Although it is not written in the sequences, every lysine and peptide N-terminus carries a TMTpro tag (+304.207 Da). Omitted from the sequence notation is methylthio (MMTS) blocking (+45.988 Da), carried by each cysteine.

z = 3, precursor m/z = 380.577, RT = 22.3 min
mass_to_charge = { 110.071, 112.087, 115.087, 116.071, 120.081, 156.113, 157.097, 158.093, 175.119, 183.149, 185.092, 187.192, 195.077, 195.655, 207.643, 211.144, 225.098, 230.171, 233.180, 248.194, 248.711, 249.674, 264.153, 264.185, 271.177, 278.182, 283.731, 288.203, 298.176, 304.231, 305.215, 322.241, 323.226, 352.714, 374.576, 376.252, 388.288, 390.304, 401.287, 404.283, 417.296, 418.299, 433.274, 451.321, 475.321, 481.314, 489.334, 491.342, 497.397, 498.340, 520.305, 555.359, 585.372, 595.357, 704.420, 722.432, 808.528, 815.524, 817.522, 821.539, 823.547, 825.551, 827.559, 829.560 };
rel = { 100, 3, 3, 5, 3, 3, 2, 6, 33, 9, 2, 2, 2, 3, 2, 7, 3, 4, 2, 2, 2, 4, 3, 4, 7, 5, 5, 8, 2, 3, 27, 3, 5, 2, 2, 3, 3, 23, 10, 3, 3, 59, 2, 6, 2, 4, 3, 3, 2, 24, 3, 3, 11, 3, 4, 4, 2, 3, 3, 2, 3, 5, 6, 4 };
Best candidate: IHSPIIR - confident
Chemical formula: C46[13C]7H91N13[15N]2O12; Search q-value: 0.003; Species: Homo sapiens; Precursor neutral mass: 1138.709 Da; Order taken from the database: none
Peak assignments: 175.119 y1; 288.203 y2; 401.287 y3; 498.340 y4; 249.674 y4++; 585.372 y5; 722.432 y6; 418.299 b1; 555.359 b2; 278.182 b2++; 158.093 y1-NH3; 271.177 y2-NH3; 481.314 y4-NH3; 704.420 y6-H2O; 352.714 y6-H2O++; 390.304 a1; 374.576 precursor-H2O+++; 157.097 internal SP-CO; 183.149 internal PI-CO; 185.092 internal SP; 211.144 internal PI; 225.098 internal HS; 298.176 internal SPI; 110.071 immonium H; 112.087 immonium R-NH3; 305.215 tag ion

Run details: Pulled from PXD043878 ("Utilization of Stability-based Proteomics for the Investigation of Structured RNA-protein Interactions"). Organism of origin: Homo sapiens. Conditions of this sample: strain: LNCaP; material: nuclear lysate. Digestion: trypsin. Tandem mass spectra were obtained on Orbitrap Exploris 480 by means of HCD fragmentation.